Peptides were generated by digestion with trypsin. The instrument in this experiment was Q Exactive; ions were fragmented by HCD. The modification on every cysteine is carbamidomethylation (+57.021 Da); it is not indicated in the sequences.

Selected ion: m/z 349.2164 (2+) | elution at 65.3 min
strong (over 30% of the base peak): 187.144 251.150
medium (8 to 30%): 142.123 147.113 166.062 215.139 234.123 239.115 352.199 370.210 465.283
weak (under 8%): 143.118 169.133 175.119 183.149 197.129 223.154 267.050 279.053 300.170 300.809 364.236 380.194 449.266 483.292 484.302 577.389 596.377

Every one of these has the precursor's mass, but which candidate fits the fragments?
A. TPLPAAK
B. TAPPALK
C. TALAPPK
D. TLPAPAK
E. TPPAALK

D, that is, TLPAPAK. Counting the matched b and y ions gives 2 for A, 2 for B, 2 for C, 4 for D and 2 for E.

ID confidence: 90%
Peak annotations: a2 187.144 | b2 215.139 | y1 147.113 | y5 483.292 | b2-18 197.129 | y6 596.377